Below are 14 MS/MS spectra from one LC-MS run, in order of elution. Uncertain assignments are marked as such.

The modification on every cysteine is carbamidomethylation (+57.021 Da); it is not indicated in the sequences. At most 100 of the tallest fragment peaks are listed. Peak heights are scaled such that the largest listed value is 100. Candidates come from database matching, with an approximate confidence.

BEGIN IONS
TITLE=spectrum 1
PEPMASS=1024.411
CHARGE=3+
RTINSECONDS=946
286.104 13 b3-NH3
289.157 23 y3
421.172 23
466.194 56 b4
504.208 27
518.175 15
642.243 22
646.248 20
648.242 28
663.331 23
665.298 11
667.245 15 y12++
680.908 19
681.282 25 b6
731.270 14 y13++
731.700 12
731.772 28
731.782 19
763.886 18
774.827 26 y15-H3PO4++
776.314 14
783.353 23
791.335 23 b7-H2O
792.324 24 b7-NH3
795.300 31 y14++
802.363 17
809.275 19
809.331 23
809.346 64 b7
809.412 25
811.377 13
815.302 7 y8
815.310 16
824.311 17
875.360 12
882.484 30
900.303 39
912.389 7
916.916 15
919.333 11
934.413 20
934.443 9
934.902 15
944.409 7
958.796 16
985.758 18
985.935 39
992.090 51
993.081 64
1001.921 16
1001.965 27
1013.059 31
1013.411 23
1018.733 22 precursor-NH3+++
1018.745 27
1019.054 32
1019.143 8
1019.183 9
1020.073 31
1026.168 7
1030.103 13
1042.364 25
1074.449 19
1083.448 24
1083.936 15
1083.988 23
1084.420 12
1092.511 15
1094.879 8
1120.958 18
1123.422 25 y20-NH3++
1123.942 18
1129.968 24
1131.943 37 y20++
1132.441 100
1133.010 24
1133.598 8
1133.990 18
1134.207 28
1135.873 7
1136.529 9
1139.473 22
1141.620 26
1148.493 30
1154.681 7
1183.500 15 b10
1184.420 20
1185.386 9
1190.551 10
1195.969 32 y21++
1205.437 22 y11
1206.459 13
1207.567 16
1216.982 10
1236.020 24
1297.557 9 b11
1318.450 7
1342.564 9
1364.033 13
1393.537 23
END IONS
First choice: QSSYSQQPYNNQGQQQNM[+15.9949]ES[+79.9663]SGSQGGR [uncertain, 45%]; alternatively QSSYSQQPYNNQGQQQNM[+15.9949]ESS[+79.9663]GSQGGR [outside chance, 25%]; alternatively QSSYSQQPYNNQGQQQNM[+15.9949]ESSGS[+79.9663]QGGR [outside chance, 20%]

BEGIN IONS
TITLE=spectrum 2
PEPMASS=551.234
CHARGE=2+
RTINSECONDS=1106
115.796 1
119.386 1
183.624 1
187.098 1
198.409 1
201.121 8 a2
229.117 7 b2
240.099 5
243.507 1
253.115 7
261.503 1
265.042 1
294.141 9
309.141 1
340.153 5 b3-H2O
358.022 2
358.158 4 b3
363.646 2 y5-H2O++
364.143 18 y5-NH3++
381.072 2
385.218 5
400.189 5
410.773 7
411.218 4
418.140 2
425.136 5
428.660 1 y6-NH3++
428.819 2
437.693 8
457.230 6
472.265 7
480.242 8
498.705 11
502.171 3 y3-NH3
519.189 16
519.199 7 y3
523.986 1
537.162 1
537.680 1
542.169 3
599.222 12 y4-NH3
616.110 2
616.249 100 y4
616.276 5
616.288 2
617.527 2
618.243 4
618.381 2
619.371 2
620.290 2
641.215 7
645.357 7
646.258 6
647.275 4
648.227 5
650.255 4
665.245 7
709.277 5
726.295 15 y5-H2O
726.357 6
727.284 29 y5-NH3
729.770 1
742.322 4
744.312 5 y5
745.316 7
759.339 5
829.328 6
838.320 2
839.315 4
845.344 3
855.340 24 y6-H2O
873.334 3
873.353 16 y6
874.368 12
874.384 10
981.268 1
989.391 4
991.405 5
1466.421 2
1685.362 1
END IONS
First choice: DLEQPTY[+79.9663]R [secure, 99%]
Bond coverage: 4 of 7

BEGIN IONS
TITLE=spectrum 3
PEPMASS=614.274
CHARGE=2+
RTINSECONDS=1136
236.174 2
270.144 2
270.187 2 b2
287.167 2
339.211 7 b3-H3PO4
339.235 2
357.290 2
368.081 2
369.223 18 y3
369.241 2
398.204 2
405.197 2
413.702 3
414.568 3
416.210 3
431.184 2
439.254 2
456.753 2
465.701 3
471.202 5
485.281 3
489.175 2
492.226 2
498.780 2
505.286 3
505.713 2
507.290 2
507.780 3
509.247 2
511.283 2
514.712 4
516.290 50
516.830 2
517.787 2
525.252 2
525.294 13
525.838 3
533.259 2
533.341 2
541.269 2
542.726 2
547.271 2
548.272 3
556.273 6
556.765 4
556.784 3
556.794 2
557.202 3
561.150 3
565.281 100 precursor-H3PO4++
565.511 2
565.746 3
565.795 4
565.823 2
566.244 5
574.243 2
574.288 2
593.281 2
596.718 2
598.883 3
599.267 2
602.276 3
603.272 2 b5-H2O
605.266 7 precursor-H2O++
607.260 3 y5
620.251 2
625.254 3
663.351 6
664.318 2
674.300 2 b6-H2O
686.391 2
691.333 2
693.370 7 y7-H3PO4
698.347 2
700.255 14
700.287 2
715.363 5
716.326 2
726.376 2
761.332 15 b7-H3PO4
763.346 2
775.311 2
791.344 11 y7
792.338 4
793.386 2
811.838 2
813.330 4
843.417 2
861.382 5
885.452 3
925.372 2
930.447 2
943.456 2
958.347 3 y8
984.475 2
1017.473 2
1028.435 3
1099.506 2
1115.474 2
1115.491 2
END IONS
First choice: RLS[+79.9663]PSAS[+79.9663]PPR [favoured, 75%]; alternatively RLS[+79.9663]PS[+79.9663]ASPPR [outside chance, 5%]; alternatively anything else [outside chance, 20%]

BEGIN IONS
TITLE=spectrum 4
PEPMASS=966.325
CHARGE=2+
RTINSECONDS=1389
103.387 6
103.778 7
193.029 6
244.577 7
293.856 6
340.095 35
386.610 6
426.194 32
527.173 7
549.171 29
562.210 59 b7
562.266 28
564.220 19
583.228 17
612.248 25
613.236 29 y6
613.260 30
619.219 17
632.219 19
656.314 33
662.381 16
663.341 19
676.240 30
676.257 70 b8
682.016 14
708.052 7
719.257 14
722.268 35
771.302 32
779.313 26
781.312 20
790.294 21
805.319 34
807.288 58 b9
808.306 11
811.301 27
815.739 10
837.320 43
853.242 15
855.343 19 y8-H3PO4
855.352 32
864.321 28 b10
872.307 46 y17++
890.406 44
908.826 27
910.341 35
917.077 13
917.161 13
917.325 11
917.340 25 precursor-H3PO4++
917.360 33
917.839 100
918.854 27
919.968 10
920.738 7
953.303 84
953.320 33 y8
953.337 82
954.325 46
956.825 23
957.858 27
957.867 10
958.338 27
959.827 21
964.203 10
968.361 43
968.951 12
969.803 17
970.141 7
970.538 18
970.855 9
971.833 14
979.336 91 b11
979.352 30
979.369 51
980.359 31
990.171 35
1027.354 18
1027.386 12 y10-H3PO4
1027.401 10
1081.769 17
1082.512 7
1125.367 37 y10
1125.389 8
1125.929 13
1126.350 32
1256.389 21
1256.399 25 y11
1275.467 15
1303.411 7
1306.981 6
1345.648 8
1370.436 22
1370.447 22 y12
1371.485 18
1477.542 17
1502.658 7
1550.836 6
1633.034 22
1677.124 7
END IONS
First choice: MGGGGAMNMGDPY[+79.9663]GS[+79.9663]GGQK [probable, 90%]
Bond coverage: 7 of 18
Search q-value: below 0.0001

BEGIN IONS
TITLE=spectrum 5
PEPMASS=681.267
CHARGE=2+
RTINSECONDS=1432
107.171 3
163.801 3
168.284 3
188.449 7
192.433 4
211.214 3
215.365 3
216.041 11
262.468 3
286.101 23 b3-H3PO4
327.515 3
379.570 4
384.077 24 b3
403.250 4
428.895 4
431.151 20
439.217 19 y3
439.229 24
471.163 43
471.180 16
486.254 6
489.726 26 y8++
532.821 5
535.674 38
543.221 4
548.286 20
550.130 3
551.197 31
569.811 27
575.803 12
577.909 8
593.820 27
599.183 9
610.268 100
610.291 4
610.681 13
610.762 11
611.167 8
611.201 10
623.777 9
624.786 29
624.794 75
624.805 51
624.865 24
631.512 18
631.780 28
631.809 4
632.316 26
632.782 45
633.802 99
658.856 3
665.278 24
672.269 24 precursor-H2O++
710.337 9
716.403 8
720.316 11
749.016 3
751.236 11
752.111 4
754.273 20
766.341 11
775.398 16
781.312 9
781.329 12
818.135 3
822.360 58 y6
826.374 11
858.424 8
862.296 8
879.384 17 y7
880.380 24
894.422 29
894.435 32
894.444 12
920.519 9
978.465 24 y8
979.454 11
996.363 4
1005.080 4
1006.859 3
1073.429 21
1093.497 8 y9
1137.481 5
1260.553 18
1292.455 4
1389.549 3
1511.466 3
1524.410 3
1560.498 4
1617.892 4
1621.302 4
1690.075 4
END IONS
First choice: T[+79.9663]SDVGGYYYEK [uncertain, 45%]; alternatively TS[+79.9663]DVGGYYYEK [uncertain, 45%]

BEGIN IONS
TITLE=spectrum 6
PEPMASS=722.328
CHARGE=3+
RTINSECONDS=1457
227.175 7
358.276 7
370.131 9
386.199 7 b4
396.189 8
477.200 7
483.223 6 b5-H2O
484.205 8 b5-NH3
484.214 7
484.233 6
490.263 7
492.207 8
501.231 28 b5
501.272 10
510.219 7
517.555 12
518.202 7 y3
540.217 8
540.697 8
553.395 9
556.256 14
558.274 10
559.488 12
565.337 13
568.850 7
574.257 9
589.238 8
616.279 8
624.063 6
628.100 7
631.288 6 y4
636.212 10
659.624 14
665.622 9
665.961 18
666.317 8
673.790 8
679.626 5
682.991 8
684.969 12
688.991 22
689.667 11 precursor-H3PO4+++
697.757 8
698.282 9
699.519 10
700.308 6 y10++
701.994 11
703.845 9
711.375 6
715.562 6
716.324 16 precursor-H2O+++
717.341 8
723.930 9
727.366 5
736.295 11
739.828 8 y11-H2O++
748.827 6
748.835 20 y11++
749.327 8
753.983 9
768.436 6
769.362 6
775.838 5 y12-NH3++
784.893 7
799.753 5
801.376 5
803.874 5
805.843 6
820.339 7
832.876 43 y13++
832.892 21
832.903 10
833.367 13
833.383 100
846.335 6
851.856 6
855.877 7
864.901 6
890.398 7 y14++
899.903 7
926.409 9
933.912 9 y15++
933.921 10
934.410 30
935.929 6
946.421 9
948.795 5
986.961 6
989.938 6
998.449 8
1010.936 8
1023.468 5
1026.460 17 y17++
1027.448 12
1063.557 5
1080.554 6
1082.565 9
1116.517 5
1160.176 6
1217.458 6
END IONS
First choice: LGQSDPAPLQHQM[+15.9949]DIY[+79.9663]QK [probable, 90%]
Bond coverage: 8 of 17
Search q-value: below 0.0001

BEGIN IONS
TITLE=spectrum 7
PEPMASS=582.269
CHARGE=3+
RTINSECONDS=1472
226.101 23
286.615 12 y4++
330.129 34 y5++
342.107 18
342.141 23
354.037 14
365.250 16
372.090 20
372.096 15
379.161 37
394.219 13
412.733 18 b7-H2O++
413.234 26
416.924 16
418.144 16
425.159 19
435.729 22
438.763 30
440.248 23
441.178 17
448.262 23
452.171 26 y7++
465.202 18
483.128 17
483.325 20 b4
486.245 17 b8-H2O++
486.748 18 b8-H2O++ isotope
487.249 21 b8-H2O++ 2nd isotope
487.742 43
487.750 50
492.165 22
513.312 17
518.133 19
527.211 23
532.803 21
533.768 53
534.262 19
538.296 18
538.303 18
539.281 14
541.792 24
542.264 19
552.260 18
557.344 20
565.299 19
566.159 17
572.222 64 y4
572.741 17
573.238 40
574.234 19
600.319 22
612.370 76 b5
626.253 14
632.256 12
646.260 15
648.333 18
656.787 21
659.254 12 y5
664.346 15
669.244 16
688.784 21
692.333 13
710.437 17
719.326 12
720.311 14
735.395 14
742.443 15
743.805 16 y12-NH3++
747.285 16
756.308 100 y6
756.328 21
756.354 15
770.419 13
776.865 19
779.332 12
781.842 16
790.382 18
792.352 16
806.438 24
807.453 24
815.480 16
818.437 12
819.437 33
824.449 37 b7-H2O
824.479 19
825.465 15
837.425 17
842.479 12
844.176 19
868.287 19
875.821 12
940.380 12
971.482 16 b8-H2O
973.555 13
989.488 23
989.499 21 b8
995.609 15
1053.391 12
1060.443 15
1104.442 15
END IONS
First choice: KLQLEETM[+15.9949]PSPY[+79.9663]GR [probable, 90%]
Bond coverage: 6 of 13
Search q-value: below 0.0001

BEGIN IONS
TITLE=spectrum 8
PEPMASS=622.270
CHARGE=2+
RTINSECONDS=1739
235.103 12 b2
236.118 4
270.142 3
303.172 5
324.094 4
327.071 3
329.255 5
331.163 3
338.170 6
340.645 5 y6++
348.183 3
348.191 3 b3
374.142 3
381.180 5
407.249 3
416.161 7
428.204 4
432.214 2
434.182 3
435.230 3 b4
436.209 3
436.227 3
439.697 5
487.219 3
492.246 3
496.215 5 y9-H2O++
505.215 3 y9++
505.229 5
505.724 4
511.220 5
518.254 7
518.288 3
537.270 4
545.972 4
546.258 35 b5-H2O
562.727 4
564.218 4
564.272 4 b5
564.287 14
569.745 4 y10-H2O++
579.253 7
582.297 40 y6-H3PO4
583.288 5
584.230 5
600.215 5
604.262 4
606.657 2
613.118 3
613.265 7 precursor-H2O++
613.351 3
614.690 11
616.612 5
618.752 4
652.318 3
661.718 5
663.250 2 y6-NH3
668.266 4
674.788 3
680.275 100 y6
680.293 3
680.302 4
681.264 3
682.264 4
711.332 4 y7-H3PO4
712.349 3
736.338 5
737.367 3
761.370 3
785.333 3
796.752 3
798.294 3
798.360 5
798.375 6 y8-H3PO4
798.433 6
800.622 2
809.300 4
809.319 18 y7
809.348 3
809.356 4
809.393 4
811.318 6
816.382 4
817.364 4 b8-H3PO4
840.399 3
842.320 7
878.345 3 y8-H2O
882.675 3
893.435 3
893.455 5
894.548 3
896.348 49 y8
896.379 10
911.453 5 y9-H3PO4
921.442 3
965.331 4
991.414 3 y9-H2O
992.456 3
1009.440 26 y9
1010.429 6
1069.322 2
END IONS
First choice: SFLSEPSS[+79.9663]PGR [favoured, 75%]; alternatively SFLSEPS[+79.9663]SPGR [outside chance, 25%]

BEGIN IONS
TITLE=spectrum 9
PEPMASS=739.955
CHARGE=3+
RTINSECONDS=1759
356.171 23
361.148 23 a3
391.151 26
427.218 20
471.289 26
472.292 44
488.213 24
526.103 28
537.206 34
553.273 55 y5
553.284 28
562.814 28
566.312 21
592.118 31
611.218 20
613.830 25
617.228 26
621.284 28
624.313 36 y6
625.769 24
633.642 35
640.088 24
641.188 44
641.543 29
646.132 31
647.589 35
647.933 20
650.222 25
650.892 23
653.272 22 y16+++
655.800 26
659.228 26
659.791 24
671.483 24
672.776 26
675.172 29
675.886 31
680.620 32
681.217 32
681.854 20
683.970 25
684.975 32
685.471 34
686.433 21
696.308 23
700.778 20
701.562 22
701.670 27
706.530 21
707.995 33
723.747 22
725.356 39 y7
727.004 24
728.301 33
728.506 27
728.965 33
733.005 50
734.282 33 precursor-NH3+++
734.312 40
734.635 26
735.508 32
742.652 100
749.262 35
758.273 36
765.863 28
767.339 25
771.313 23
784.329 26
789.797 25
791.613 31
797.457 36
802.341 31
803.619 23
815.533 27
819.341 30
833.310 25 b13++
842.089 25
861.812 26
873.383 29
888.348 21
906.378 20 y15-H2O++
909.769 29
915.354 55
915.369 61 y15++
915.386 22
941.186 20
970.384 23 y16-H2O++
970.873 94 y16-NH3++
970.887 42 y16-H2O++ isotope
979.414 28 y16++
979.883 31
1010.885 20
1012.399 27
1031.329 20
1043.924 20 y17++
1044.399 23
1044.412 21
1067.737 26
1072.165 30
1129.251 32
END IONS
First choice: MEQPFY[+79.9663]HDDSYTATGYGR [uncertain, 45%]; alternatively MEQPFYHDDSY[+79.9663]TATGYGR [outside chance, 25%]; alternatively MEQPFYHDDS[+79.9663]YTATGYGR [outside chance, 15%]

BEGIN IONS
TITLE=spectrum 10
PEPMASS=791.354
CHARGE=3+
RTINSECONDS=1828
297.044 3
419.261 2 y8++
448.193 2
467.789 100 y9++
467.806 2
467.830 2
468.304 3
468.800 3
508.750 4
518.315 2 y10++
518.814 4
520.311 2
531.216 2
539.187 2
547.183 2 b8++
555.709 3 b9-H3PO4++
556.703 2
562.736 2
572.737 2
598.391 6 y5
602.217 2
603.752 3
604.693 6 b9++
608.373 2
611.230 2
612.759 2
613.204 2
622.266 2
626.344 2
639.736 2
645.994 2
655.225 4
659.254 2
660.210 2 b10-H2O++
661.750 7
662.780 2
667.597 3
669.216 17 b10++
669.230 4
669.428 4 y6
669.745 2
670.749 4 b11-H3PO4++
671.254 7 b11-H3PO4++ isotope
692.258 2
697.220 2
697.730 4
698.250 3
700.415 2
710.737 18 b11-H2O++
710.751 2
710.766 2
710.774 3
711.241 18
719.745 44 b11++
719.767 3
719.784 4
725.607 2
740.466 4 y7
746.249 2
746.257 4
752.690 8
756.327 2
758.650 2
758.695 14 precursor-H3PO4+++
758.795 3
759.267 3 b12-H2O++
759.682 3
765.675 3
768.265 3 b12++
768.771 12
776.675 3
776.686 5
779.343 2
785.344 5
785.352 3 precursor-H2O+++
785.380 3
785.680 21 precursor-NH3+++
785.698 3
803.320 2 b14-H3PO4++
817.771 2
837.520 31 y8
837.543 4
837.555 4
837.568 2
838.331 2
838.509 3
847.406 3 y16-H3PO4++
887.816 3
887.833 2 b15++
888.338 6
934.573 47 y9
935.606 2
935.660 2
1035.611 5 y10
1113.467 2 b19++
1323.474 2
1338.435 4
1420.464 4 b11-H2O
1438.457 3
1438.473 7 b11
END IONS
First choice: KRES[+79.9663]ESES[+79.9663]DETPPAAPQLIK [uncertain, 40%]; alternatively KRESES[+79.9663]ES[+79.9663]DETPPAAPQLIK [outside chance, 35%]; alternatively KRES[+79.9663]ES[+79.9663]ESDETPPAAPQLIK [outside chance, 25%]

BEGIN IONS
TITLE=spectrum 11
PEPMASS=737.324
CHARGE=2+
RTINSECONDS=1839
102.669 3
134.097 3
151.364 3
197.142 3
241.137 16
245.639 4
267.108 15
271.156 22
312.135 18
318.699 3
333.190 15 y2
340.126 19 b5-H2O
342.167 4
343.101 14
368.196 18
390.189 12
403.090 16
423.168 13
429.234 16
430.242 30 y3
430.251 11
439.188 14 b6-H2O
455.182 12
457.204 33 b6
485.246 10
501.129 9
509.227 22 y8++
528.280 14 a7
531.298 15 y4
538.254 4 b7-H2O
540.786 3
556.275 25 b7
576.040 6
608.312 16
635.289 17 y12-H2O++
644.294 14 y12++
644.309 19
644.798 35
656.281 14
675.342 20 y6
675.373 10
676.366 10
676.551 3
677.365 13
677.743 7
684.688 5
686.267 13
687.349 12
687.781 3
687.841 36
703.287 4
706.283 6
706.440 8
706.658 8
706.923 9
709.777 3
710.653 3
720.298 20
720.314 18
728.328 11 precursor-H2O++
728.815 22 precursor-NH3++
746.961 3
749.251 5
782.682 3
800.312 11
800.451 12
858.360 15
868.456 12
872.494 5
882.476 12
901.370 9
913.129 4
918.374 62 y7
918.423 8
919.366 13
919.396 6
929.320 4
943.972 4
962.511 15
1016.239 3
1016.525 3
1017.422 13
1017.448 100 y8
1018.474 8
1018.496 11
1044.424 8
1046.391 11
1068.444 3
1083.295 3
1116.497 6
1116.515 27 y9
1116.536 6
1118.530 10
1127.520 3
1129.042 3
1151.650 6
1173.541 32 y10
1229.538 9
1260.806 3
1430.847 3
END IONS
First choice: ADGGGVVY[+79.9663]SGTPWK [secure, 99%]
Bond coverage: 9 of 13
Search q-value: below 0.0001

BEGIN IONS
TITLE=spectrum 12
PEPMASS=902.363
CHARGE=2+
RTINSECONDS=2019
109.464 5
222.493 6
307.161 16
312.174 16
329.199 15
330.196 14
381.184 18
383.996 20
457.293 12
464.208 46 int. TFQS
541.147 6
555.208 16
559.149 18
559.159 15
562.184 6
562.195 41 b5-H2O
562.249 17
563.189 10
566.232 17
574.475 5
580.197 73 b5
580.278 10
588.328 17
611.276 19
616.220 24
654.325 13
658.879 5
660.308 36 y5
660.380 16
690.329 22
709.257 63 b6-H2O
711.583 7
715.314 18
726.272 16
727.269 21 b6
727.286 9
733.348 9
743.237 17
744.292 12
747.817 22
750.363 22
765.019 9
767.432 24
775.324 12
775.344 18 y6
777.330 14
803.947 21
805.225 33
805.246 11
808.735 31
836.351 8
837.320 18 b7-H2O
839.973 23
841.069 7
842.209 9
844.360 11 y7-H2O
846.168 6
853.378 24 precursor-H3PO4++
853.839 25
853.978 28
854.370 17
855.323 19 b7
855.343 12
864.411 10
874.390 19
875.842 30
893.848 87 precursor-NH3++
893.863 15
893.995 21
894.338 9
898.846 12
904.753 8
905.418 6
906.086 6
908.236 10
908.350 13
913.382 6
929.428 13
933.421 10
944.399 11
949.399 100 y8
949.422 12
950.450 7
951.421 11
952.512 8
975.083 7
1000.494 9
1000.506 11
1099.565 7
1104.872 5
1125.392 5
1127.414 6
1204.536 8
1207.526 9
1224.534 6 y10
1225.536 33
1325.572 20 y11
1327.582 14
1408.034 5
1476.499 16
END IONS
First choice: [-17.0265]-QS[+79.9663]SLTFQSSDPEQMR [uncertain, 45%]; alternatively [-17.0265]-QSS[+79.9663]LTFQSSDPEQMR [uncertain, 40%]; alternatively anything else [outside chance, 15%]

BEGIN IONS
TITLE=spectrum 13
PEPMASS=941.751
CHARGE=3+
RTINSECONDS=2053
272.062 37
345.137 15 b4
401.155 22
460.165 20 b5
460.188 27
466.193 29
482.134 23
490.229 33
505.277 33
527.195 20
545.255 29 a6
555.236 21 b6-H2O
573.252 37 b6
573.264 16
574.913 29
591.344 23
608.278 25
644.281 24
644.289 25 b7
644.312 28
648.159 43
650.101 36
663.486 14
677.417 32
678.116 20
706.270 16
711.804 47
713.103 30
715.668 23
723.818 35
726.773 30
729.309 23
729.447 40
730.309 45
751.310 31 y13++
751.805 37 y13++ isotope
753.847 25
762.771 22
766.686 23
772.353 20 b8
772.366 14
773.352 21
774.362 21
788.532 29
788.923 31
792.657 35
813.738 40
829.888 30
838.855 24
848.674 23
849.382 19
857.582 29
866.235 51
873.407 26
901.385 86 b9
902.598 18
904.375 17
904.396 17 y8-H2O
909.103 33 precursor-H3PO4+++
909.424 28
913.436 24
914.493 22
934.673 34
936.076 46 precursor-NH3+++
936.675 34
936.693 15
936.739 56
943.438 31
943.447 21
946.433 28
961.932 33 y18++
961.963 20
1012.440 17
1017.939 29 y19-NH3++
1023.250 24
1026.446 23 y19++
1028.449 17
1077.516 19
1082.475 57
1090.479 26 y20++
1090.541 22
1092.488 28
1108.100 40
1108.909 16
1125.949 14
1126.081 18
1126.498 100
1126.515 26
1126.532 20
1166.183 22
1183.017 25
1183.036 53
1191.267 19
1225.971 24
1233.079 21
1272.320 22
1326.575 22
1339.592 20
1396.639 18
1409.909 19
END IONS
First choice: ATDGDLAQEPGPGLTFEDSGNPKS[+79.9663]PDK [favoured, 65%]; alternatively ATDGDLAQEPGPGLTFEDS[+79.9663]GNPKSPDK [outside chance, 20%]; alternatively anything else [outside chance, 15%]

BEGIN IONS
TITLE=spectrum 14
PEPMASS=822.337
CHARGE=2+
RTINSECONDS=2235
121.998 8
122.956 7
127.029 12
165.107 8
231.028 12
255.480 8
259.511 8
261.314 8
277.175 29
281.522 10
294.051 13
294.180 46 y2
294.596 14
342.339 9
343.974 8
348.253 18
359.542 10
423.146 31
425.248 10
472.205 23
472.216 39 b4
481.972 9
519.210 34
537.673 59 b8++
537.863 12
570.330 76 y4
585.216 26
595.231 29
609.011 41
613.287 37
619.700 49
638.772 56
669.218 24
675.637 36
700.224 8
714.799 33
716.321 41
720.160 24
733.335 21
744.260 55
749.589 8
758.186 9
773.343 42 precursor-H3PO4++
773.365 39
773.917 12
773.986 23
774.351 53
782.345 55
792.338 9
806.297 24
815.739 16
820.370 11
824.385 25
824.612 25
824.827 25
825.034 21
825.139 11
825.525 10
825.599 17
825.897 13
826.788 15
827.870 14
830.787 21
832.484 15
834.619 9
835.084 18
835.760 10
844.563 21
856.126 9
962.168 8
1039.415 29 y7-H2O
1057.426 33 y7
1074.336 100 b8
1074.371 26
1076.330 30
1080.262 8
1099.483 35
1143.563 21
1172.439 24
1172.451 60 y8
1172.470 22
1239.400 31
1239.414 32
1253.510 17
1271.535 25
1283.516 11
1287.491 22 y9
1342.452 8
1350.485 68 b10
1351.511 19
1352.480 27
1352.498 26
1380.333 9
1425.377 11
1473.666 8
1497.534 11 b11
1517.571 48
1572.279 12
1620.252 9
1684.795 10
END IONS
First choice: [+42.0106]-GTRDDEY[+79.9663]DYLFK [secure, 99%]
Bond coverage: 6 of 11
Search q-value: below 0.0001

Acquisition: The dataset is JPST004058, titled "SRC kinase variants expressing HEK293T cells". The sample was sourced from Homo sapiens. The sample: strain: HEK293T; material: cell lysate; extract: TiO2 phosphopeptide enrichment. Cleaved with trypsin.